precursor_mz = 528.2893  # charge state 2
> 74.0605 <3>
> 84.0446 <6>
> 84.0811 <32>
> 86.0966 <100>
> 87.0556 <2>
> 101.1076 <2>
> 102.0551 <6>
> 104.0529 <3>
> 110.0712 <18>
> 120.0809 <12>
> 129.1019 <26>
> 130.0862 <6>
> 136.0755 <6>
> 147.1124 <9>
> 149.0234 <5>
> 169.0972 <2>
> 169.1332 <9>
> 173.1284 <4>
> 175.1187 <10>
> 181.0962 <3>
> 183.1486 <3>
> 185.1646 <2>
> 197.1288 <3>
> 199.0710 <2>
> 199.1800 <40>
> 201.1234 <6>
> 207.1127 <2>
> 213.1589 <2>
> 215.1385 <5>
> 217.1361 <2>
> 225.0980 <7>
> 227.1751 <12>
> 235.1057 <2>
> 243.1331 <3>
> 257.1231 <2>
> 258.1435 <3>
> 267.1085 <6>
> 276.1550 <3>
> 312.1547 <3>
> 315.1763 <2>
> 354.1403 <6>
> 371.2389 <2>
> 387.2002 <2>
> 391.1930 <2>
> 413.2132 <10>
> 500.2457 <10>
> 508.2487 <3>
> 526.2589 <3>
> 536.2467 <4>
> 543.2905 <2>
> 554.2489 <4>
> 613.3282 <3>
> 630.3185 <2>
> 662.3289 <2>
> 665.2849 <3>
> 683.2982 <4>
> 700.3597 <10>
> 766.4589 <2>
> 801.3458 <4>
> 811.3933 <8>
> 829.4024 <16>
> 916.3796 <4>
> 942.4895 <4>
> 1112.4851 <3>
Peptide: LLESISHEK
Posterior probability: 99%
Mods: none
Elemental formula: C46H78N12O16
Calculated mass: 1054.5659 Da
Precursor error: -1.7 ppm
Matched intensity: 74%
Backbone bonds with an ion: 8 of 8
Protein match: Putative tropomodulin (G4VJX4)
Residues: 279-287
Precursor neutral mass: 1054.564 Da
Order not shown by the fragments: none
Marked peaks: 147.11 y_1, 276.16 y_2, 413.21 y_3, 500.25 y_4, 613.33 y_5, 700.36 y_6, 829.40 y_7, 942.49 y_8, 227.18 b_2, 129.10 y_1-H2O, 130.09 y_1-NH3, 258.14 y_2-H2O, 811.39 y_7-H2O, 199.18 a_2, 173.13 int SI-CO, 201.12 int SI, 215.14 int LE-CO, 225.10 int SH, 243.13 int LE, 267.11 int HE, 354.14 int SHE, 84.04 E-H2O immonium, 84.08 K-NH3 immonium, 86.10 L/I immonium, 101.11 K immonium, 102.06 E immonium, 110.07 H immonium

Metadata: The sample derives from Schistosoma mansoni. Recorded for this sample: material: male head; time: adult, 45 days after mouse infection; sex: male. Peptides were produced with trypsin as the protease.